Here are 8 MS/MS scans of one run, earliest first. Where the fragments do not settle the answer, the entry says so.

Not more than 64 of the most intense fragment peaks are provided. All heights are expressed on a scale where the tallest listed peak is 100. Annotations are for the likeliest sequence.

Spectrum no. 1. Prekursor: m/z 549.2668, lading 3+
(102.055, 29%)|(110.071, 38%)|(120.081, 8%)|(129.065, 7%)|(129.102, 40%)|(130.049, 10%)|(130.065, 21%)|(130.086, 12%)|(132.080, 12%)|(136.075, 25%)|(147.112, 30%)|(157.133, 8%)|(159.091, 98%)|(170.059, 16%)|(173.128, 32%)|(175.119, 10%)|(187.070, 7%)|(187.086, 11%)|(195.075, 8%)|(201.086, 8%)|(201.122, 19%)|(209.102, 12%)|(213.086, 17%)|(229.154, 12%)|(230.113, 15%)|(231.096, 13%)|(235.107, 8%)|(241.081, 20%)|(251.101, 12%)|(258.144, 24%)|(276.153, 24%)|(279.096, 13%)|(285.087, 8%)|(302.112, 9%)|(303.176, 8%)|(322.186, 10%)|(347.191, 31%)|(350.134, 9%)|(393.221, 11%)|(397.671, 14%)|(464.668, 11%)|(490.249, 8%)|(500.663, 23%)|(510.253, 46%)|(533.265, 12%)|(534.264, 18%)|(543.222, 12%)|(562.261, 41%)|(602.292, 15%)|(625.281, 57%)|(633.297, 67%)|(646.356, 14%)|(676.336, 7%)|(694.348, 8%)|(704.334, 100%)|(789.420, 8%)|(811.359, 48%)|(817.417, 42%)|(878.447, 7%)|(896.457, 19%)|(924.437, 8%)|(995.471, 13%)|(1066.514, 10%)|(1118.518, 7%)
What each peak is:
- 147.11: y1 +K
- 276.15: y2 +E
- 347.19: y3 +A
- 510.25: y4 +Y
- 625.28: y5 +D
- 811.36: y6 +W
- 924.44: y7 +L
- 995.47: y8 +A
- 1066.51: y9 +A
- 602.29: y10(2+) +H
- 694.35: y12(2+) +AI
- 129.10: y1-H2O
- 130.09: y1-NH3
- 258.14: y2-H2O
- 130.07: y2-NH3(2+)
- 397.67: y6-NH3(2+)
- 241.08: b2-H2O
- 562.26: b5-H2O
- 633.30: b6-H2O
- 704.33: b7-H2O
- 817.42: b8-H2O
- 1118.52: b10-H2O
- 102.06: a1
- 231.10: a2
- 201.09: int EA
- 209.10: int HA
- 235.11: int YA
- 251.10: int DY-CO
- 279.10: int DY
- 302.11: int WD
- 322.19: int AIH
- 350.13: int DYA
- 393.22: int AIHA
- 110.07: imm(H)
- 136.08: imm(Y)
- 159.09: imm(W)
Candidates, best first:
#1 EEAIHAALWDYAEK, 99%

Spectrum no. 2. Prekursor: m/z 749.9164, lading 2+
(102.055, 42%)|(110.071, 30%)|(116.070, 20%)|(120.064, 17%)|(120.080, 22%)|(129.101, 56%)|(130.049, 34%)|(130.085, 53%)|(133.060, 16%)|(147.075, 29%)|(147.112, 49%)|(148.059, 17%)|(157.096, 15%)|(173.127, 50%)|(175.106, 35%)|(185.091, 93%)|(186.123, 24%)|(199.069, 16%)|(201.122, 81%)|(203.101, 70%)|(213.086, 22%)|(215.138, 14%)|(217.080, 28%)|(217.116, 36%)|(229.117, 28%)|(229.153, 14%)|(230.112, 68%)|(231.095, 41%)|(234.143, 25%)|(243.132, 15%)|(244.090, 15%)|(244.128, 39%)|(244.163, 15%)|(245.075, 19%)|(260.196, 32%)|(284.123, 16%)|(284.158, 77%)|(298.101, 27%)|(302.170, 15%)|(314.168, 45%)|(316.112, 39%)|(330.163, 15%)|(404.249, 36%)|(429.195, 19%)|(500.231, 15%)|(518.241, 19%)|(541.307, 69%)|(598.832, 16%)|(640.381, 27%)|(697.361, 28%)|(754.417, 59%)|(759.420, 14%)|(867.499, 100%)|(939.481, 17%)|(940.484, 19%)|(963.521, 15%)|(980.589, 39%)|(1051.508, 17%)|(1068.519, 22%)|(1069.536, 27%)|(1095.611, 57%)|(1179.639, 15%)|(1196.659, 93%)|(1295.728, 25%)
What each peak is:
- 147.11: y1 +K
- 234.14: y2 +S
- 404.25: y4 +GL
- 541.31: y5 +H
- 640.38: y6 +V
- 754.42: y7 +N
- 867.50: y8 +L
- 980.59: y9 +I
- 1095.61: y10 +D
- 1196.66: y11 +T
- 598.83: y11(2+)
- 1295.73: y12 +V
- 203.10: b2 +TT
- 302.17: b3 +V
- 518.24: b5 +TD
- 129.10: y1-H2O
- 130.09: y1-NH3
- 217.12: y2-NH3
- 1179.64: y11-NH3
- 185.09: b2-H2O
- 284.16: b3-H2O
- 500.23: b5-H2O
- 940.48: b9-NH3
- 175.11: a2
- 173.13: int TV-CO
- 199.07: int TD-H2O
- 201.12: int TV
- 217.08: int TD
- 229.12: int DI
- 330.16: int TDI
- 110.07: imm(H)
Candidates, best first:
#1 TTVTDILNVHGLSK isolated at M+1, 99%

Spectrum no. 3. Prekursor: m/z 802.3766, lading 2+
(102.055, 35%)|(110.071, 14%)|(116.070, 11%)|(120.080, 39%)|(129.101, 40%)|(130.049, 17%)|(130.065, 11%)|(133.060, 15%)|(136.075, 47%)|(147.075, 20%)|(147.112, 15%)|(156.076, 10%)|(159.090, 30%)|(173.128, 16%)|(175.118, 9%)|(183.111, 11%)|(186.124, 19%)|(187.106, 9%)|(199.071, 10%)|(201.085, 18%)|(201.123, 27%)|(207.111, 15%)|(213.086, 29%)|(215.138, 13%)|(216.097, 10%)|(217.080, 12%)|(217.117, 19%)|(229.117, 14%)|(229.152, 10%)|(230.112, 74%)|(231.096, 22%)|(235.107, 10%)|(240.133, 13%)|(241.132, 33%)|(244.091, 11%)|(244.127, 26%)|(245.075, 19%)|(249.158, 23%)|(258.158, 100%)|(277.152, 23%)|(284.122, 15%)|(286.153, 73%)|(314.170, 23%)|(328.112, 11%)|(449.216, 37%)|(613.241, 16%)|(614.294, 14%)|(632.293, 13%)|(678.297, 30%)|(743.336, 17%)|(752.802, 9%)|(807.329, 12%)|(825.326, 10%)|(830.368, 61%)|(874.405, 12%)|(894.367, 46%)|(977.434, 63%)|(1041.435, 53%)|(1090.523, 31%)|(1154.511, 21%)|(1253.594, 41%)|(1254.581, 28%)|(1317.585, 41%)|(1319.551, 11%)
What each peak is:
- 175.12: y1 +R
- 678.30: y6
- 807.33: y7 +E
- 894.37: y8 +S
- 1041.44: y9 +F
- 1154.51: y10 +L
- 1317.59: y11 +Y
- 286.15: b2 +WV
- 449.22: b3 +Y
- 614.29: y6-CH4SO
- 743.34: y7-CH4SO
- 830.37: y8-CH4SO
- 977.43: y9-CH4SO
- 1090.52: y10-CH4SO
- 258.16: a2
- 102.06: imm(E)
- 120.08: imm(F)
- 136.08: imm(Y)
- 159.09: imm(W)
Candidates, best first:
#1 WVYLFSEGNANM[Oxidation]R isolated at M+1, 99%

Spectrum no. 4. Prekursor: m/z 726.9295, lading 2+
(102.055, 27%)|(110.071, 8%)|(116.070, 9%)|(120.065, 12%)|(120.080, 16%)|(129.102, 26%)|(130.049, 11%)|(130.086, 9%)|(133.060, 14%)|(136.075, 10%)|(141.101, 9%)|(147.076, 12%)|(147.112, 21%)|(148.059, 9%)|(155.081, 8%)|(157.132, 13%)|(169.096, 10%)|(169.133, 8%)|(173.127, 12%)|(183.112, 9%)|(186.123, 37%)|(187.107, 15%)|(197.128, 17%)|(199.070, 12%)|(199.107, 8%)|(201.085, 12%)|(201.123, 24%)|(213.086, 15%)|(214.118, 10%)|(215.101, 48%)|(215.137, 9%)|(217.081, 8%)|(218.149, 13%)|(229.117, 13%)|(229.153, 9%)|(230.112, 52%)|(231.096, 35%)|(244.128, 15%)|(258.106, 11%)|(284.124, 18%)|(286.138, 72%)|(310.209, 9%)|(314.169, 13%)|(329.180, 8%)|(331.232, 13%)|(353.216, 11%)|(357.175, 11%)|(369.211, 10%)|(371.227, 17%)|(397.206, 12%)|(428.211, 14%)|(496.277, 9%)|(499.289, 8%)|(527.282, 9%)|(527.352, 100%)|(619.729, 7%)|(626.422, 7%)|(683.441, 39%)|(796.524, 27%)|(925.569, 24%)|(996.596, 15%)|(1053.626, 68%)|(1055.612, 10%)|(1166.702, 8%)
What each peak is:
- 147.11: y1 +K
- 218.15: y2 +A
- 331.23: y3 +I
- 527.35: y5 +PV
- 626.42: y6 +V
- 683.44: y7 +G
- 796.52: y8 +L
- 925.57: y9 +E
- 996.60: y10 +A
- 1053.63: y11 +G
- 1166.70: y12 +I
- 215.10: b2 +VD
- 286.14: b3 +A
- 527.28: b6 +IGA
- 129.10: y1-H2O
- 130.09: y1-NH3
- 201.12: y2-NH3
- 187.11: a2
- 169.13: int VP-CO
- 197.13: int VP
- 201.09: int AE
- 258.11: int GAE
- 310.21: int PVI
- 314.17: int AEL
- 353.22: int GVPV
- 357.18: int DAIG
- 102.06: imm(E)
Candidates, best first:
#1 VDAIGAELGVPVIAK isolated at M+1, 99%

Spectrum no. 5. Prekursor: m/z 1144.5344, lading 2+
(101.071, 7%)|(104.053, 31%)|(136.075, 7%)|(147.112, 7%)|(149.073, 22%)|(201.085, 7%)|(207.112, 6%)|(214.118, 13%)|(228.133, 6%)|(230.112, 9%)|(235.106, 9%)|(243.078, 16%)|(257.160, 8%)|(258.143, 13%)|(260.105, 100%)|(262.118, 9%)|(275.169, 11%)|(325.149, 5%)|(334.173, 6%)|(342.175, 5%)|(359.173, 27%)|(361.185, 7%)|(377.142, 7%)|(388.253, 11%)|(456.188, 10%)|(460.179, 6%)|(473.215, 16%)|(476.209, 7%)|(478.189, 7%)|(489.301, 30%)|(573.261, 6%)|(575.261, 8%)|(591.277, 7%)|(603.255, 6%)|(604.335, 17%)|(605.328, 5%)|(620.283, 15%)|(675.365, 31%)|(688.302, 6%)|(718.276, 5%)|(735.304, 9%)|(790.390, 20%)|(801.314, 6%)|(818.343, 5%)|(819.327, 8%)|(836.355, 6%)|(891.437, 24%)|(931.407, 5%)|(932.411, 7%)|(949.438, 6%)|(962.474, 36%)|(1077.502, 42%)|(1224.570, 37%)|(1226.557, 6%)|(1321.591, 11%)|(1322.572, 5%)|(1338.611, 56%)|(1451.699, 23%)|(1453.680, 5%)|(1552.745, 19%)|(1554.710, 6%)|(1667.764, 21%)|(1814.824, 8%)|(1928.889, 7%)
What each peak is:
- 147.11: y1 +K
- 275.17: y2 +Q
- 388.25: y3 +L
- 489.30: y4 +T
- 675.37: y6 +AD
- 790.39: y7 +D
- 891.44: y8 +T
- 962.47: y9 +A
- 1077.50: y10 +D
- 1224.57: y11 +F
- 1338.61: y12 +N
- 1451.70: y13 +L
- 1552.75: y14 +T
- 1667.76: y15 +D
- 1814.82: y16 +F
- 1928.89: y17 +N
- 260.11: b2 +MQ
- 359.17: b3 +V
- 473.22: b4 +N
- 620.28: b5 +F
- 735.30: b6 +D
- 836.36: b7 +T
- 949.44: b8 +L
- 257.16: y2-H2O
- 258.14: y2-NH3
- 1321.59: y12-NH3
- 243.08: b2-NH3
- 456.19: b4-NH3
- 603.26: b5-NH3
- 718.28: b6-NH3
- 818.34: b7-H2O
- 819.33: b7-NH3
- 932.41: b8-NH3
- 214.12: int VN
- 228.13: int QV
- 262.12: int NF
- 342.18: int QVN
- 361.19: int VNF
- 377.14: int NFD
- 476.21: int VNFD
- 478.19: int NFDT
- 101.07: imm(Q)
- 104.05: imm(M)
Candidates, best first:
#1 MQVNFDTLNFDATDADTLQK isolated at M+1, 99%

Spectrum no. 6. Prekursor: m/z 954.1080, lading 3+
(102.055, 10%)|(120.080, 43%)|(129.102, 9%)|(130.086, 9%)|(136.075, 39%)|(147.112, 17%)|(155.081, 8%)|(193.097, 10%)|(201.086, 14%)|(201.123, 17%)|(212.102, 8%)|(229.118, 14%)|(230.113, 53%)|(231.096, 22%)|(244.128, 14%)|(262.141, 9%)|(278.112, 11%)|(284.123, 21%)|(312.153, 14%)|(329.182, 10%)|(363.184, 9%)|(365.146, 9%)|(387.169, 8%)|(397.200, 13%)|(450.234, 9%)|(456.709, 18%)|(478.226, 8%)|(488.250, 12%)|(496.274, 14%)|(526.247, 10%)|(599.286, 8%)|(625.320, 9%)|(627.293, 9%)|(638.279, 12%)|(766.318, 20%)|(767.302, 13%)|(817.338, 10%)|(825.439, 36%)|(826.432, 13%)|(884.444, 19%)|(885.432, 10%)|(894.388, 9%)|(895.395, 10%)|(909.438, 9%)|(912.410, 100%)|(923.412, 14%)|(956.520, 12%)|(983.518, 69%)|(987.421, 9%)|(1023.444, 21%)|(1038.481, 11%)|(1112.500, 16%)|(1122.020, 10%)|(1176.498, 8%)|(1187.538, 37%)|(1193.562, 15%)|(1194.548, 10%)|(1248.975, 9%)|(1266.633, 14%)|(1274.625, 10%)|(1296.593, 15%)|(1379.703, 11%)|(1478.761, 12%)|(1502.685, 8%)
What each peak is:
- 147.11: y1 +K
- 262.14: y2 +D
- 363.18: y3 +T
- 526.25: y4 +Y
- 627.29: y5 +T
- 912.41: y8 +PGM
- 456.71: y8(2+)
- 1187.54: y10 +FQ
- 1502.69: y13 +DSI
- 365.15: b3 +YSN
- 478.23: b4 +I
- 1194.55: b10
- 129.10: y1-H2O
- 130.09: y1-NH3
- 244.13: y2-H2O
- 894.39: y8-H2O
- 895.40: y8-NH3
- 1023.44: y9-NH3
- 1296.59: y22-NH3(2+)
- 450.23: a4
- 387.17: int PGMT
- 102.06: imm(E)
- 120.08: imm(F)
- 136.08: imm(Y)
Candidates, best first:
#1 YSNIVEPN[Deamidated]LYYDSIFQPGMTYTDK isolated at M+1, 80%
#2 YSNIVEPNLYYDSIFQPGMTYTDK isolated at M+2, 10%

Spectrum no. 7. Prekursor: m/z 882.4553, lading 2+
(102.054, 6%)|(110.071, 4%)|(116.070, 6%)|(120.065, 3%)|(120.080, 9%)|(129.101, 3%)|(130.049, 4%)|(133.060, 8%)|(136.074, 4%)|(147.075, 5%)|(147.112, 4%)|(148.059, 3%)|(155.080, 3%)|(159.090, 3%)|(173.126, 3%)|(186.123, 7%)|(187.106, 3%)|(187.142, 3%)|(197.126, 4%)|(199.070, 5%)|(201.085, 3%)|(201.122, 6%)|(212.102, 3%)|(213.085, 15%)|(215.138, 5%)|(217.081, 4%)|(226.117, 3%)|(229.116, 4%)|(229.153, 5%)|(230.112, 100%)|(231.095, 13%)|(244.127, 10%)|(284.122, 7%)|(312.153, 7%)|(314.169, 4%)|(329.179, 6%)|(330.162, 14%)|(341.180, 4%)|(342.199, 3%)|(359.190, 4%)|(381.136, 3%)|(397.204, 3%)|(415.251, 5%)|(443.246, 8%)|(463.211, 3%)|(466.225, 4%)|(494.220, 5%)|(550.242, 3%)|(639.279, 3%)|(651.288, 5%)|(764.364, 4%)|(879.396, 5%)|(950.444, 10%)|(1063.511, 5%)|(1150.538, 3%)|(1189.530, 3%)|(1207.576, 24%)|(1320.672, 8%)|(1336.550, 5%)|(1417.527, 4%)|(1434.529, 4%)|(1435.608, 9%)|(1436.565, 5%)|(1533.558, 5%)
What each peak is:
- 147.11: y1 +K
- 463.21: y5
- 550.24: y6 +S
- 651.29: y7 +T
- 764.36: y8 +L
- 879.40: y9 +D
- 950.44: y10 +A
- 1063.51: y11 +L
- 1150.54: y12 +S
- 1207.58: y13 +G
- 1320.67: y14 +L
- 215.14: b2 +LT
- 330.16: b3 +D
- 443.25: b4 +L
- 129.10: y1-H2O
- 244.13: y2-H2O
- 197.13: b2-H2O
- 312.15: b3-H2O
- 187.14: a2
- 415.25: a4
- 329.18: int GSLA
- 342.20: int DLL
- 359.19: int LTSG
Candidates, best first:
#1 LTDLLGSLADLTSGSGDK isolated at M+1, 99%

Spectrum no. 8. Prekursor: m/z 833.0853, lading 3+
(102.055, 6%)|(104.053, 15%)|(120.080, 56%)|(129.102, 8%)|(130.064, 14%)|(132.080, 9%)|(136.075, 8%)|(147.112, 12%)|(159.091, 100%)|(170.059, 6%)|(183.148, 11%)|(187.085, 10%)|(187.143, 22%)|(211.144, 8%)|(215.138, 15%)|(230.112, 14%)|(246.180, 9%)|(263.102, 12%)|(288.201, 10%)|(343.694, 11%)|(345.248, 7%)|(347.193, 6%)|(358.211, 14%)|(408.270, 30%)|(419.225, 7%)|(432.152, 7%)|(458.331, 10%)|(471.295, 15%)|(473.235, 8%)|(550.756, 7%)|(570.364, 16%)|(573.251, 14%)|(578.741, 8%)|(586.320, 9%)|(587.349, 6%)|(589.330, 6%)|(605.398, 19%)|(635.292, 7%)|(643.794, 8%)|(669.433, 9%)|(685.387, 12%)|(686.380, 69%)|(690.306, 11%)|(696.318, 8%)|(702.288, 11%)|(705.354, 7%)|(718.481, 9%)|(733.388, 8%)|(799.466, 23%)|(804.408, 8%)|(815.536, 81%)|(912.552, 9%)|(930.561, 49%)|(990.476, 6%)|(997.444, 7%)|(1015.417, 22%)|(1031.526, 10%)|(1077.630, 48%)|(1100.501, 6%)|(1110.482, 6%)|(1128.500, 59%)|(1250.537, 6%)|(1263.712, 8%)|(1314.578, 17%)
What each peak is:
- 147.11: y1 +K
- 419.23: y4 +QSG
- 589.33: y6 +AV
- 686.38: y7 +P
- 343.69: y7(2+)
- 799.47: y8 +L
- 912.55: y9 +I
- 705.35: b6
- 804.41: b7 +V
- 990.48: b9 +AD
- 1250.54: b11 +ME
- 129.10: y1-H2O
- 102.06: imm(E)
- 104.05: imm(M)
- 120.08: imm(F)
- 136.08: imm(Y)
Candidates, best first:
#1 LGYELEVADMEFDAILPAVQSGK isolated at M+2, 90%

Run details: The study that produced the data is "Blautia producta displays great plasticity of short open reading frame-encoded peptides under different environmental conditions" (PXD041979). organism=Blautia producta ATCC 27340 = DSM 2950. The digesting enzyme was trypsin. The fragments were produced by HCD.